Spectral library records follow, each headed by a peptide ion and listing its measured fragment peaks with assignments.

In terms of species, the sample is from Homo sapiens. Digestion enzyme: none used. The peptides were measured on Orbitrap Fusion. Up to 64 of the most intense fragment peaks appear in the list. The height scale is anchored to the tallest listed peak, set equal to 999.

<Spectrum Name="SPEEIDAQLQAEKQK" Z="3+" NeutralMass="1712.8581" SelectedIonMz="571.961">
<mz>101.069 102.055 103.271 106.050 107.692 109.966 113.158 116.070 126.549 128.285 129.102 130.049 136.075 137.987 141.468 145.406 148.060 150.246 150.519 157.097 173.467 173.476 185.092 213.897 215.138 227.102 258.144 259.092 275.171 314.134 333.851 356.145 403.266 428.214 443.176 457.238 507.951 522.295 532.308 538.955 543.284 556.257 603.346 636.350 671.284 691.866 714.378 724.315 731.405 747.876 756.891 758.944 813.913 844.487 870.383 1158.610 1164.419 1400.736 1529.780 1613.846 1626.833 1719.122 1719.383</mz>
<abundance>134 49 21 32 25 23 33 66 27 28 222 48 32 29 32 29 36 33 36 307 90 519 194 42 41 174 54 87 44 76 48 160 136 65 108 55 53 60 101 20 140 80 555 267 202 79 338 99 423 62 105 61 93 733 259 514 68 331 999 221 825 86 80</abundance>
<ion>"imm Q" "imm E" "" "" "" "" "" "" "" "" "y1-H2O" "" "" "" "" "" "" "" "" "a2" "" "" "b2" "" "" "int(PE)" "y2-NH3" "int(EE)" "y2" "b3" "" "int(PEE)" "y3" "int(IDAQ)" "b4" "int(QAEK)" "" "y9++" "y4" "" "" "b5" "y5" "y11++" "b6" "y12-H2O++" "y6-NH3" "b7-H2O" "y6" "" "" "" "y14++" "y7" "b8" "y10" "" "y12" "y13" "" "y14" "" ""</ion>
</Spectrum>
ID confidence: 99%

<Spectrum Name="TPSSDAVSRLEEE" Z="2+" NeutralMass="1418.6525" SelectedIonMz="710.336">
<mz>102.133 103.245 106.329 107.756 108.551 116.070 117.255 118.462 119.149 127.750 133.844 144.565 148.060 159.920 164.447 171.112 173.471 173.480 183.489 199.108 212.635 259.093 283.300 357.140 361.135 421.486 522.754 586.281 659.811 688.365 762.367 793.411 861.432 932.472 1012.362 1047.495 1134.525 1221.563 1257.829</mz>
<abundance>23 22 25 29 27 27 28 28 31 33 44 32 103 44 37 192 585 54 39 113 46 58 49 87 51 58 81 74 337 136 410 150 130 396 90 308 422 999 102</abundance>
<ion>"" "" "" "" "" "" "" "" "" "" "" "" "y1" "" "" "a2" "" "" "" "b2" "" "y2-H2O" "" "" "int(SSDA)" "" "" "" "y12++" "" "y6" "" "y7" "y8" "" "y9" "y10" "y11" ""</ion>
</Spectrum>
ID confidence: 99%

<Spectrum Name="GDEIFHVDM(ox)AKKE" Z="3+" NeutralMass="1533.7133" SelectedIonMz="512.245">
<mz>101.071 102.054 110.071 120.080 121.025 127.050 129.054 129.102 131.803 136.075 136.713 140.898 145.061 148.060 149.591 157.981 173.056 173.473 211.366 215.139 217.082 265.714 274.147 276.155 285.134 302.098 307.301 345.596 351.166 356.359 448.894 449.226 455.245 455.746 473.043 487.243 543.790 585.818 617.320 617.819 620.270 634.328 640.833 653.303 673.339 682.340 737.346 772.424 836.418 849.484 973.472 1056.543 1120.543 1227.005 1344.671 1362.669 1491.564 1491.763</mz>
<abundance>58 180 109 95 37 316 56 385 33 35 30 40 202 30 33 36 449 608 49 44 56 43 44 252 252 171 57 62 65 52 79 179 60 100 68 625 66 63 70 160 66 80 93 60 16 44 113 72 216 71 135 603 999 80 195 223 99 110</abundance>
<ion>"" "imm E" "imm H" "imm F" "" "" "" "" "" "" "" "" "a2" "y1" "" "" "b2" "" "" "" "" "" "" "y2" "int(FH)" "b3" "" "" "" "" "" "" "y8-CH4SO++" "" "" "y8++" "" "" "y10++" "" "" "" "" "" "" "" "y6" "y7-CH4SO" "y7" "" "y8" "y9-CH4SO" "y9" "" "y11-H2O" "y11" "" ""</ion>
</Spectrum>
ID confidence: 99%

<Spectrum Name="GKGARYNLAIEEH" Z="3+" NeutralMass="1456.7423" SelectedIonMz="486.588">
<mz>102.055 110.071 129.102 139.086 141.102 156.077 169.097 173.473 221.103 243.134 249.098 267.108 285.119 285.166 371.239 373.702 374.198 378.140 396.151 414.161 422.228 430.740 467.914 469.232 480.911 508.803 527.245 562.272 598.282 614.323 619.305 628.313 647.361 665.851 675.358 690.377 692.381 711.361 718.398 730.367 746.390 818.424 831.482 832.481 859.479 861.472 903.512 931.510 960.526 971.493 988.524 1044.594 1060.545 1089.567 1117.562 1173.643 1178.661 1215.615 1254.615 1272.631 1275.719 1358.754 1383.696 1457.750</mz>
<abundance>36 170 583 21 29 465 35 33 25 21 51 140 100 18 89 11 37 16 70 92 13 31 19 19 12 22 98 47 119 10 12 32 43 14 59 12 11 18 16 27 241 11 117 207 154 14 75 216 128 14 328 59 26 208 494 11 60 61 87 999 58 30 44 91</abundance>
<ion>"imm E" "imm H" "" "" "" "y1" "b2-NH3" "" "" "int(IE)" "" "y2-H2O" "y2" "int(GAR)" "" "" "b7++" "" "y3-H2O" "y3" "b8-NH3++" "b8++" "" "" "precursor-NH3+++" "" "y4" "" "y5" "" "" "" "" "" "" "" "" "y6" "" "b7-NH3" "" "" "" "" "" "" "a9" "b9" "" "" "" "b10" "" "" "" "b11" "" "y10" "y11-H2O" "y11" "" "" "y12-NH3" "precursor"</ion>
</Spectrum>
ID confidence: 99%

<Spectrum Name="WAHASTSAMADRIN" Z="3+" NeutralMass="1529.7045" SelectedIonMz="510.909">
<mz>104.053 110.071 127.086 129.102 133.060 159.076 159.091 173.467 173.476 175.090 203.085 209.103 272.135 280.140 314.275 326.146 336.175 343.172 353.159 362.166 385.219 395.182 402.245 432.201 438.224 455.267 456.257 466.220 474.211 480.400 500.246 517.272 519.230 537.242 553.251 555.253 559.304 571.283 588.310 608.278 620.338 626.295 636.287 654.295 659.324 679.294 702.325 705.312 713.332 719.349 723.322 741.331 758.340 773.352 776.346 784.372 790.384 794.358 812.369 820.367 831.873 894.371 943.406 1285.574</mz>
<abundance>166 44 13 45 44 12 48 11 60 47 24 43 12 11 11 29 12 43 16 10 42 95 110 16 16 16 42 64 47 14 98 344 22 32 77 23 18 219 999 20 11 24 62 17 25 15 120 94 12 467 143 97 15 23 51 58 110 262 312 21 13 14 17 33</abundance>
<ion>"imm M" "imm H" "" "" "y1" "int(AS)" "imm W" "" "" "int(AM-CO)" "int(AM)" "int(AH)" "int(DR)" "int(AHA)" "" "" "" "int(ADR)" "" "b7-H2O++" "y3-NH3" "b3" "y3" "" "a4" "" "int(ADRI)" "b4" "int(MADR)" "" "y4-NH3" "y4" "" "" "b5" "" "" "y5-NH3" "y5" "" "" "" "b6-H2O" "b6" "" "" "y6-NH3" "" "a7" "y6" "b7-H2O" "b7" "" "y7-NH3" "" "a8" "y7" "b8-H2O" "b8" "" "" "" "b9" "b12"</ion>
</Spectrum>
ID confidence: 98%

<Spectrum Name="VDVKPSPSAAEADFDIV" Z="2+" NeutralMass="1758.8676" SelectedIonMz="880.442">
<mz>120.081 129.102 173.473 187.071 201.087 201.123 215.102 228.170 229.118 231.170 235.107 263.102 298.103 314.171 316.114 378.129 387.150 432.234 441.239 442.265 449.166 456.208 476.758 511.252 527.280 541.280 560.198 568.310 578.210 626.351 639.345 640.291 642.272 649.246 658.312 711.331 756.352 765.359 768.386 810.435 826.356 839.421 853.436 863.456 867.457 904.366 938.495 952.510 954.451 973.421 982.483 1053.521 1070.440 1081.551 1088.450 1152.586 1168.548 1216.547 1267.613 1315.615 1318.607 1414.682 1430.633 1529.708</mz>
<abundance>255 392 84 68 91 199 161 119 100 206 85 227 66 99 82 309 84 115 135 68 314 64 274 74 81 273 63 66 141 197 146 206 122 77 65 131 64 128 154 169 290 82 78 93 107 202 70 684 146 58 101 332 68 619 550 442 103 246 999 226 58 67 87 739</abundance>
<ion>"imm F" "" "" "int(AD)" "int(AE)" "int(DI-CO)" "b2" "int(VK)" "int(DI)" "y2" "int(DF-CO)" "int(DF)" "int(EAD-H2O)" "b3" "int(EAD)" "int(DFD)" "int(AEAD)" "b9-H2O++" "b9++" "b4" "int(ADFD)" "int(PSAAE)" "b10++" "int(PSPSAA)" "" "b11++" "" "" "" "b6" "" "" "" "" "" "" "b15-H2O++" "b15++" "" "b8" "" "" "" "b9-H2O" "" "" "" "b10" "" "" "" "" "" "b11" "" "b12" "" "" "b13" "" "y13" "b14" "" "b15"</ion>
</Spectrum>
ID confidence: 99%